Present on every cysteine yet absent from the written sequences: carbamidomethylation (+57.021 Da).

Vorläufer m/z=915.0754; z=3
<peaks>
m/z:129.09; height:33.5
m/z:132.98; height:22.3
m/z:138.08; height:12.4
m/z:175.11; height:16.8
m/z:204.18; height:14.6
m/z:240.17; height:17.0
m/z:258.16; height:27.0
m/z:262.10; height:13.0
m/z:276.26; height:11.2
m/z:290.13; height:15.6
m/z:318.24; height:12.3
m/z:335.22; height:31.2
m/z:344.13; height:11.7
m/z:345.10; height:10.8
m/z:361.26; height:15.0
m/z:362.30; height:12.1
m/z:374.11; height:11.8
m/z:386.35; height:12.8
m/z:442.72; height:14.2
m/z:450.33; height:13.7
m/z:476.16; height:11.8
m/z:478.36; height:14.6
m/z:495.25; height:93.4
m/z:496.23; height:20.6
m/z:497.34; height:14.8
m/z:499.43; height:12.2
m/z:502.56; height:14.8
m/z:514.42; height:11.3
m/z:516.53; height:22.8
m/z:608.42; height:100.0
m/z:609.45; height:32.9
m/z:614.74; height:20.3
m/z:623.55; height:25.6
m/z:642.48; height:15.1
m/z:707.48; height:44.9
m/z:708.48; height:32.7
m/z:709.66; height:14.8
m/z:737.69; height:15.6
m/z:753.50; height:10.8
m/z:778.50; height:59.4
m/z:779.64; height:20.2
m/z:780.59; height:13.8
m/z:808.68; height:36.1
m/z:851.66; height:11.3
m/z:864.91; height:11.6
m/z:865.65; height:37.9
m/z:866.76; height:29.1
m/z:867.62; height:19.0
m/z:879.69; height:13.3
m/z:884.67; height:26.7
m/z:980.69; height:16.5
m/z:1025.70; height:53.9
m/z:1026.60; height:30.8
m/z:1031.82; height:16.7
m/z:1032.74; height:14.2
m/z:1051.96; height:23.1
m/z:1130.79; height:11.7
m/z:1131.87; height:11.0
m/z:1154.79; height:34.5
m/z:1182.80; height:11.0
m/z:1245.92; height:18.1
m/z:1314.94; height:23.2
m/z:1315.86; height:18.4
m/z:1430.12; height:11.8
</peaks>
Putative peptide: KEQQQQNFVDLACECSAVICCR
Conf.: 0.99
Competing matches: n/a
Mods: only the fixed ones
Molecular formula: C110H179N35O39S4
Theoretical neutral mass: 2742.1982 Da
Intensity explained: 54%
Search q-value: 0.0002
Interpreted peaks:
ion	m/z
y1	175.11
y2-NH3	318.24
y2	335.22
b3	386.35
y3-NH3	478.36
y3	495.25
y3 M+1	496.23
b4	514.42
b8²⁺	516.53
y4	608.42
y4 M+1	609.45
b10²⁺	623.55
b5	642.48
y5	707.48
b6-NH3	753.50
y6	778.50
y6 M+1	779.64
y7	865.65
b7	884.67
y8	1025.70
y8 M+1	1026.60
b8	1031.82
b9	1130.79
y9	1154.79
b10	1245.92

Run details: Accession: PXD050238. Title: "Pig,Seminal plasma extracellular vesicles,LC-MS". Sampled organism(s): Sus scrofa domesticus. Proteomics of seminal plasma extracellular vesicles from boars with extremely high or low sperm motility, to find protein biomarkers related to sperm motility. Twelve boars were studied, six per motility group. Experimental condition: strain: Yorkshire; material: seminal plasma extracellular vesicles; extract: ultracentrifugation-isolated vesicles, urea lysis, FASP trypsin digest. The digesting enzyme was trypsin. Which instrument and fragmentation? Orbitrap Fusion and HCD. Fragments were measured at unit resolution, so match them within 0.5 m/z.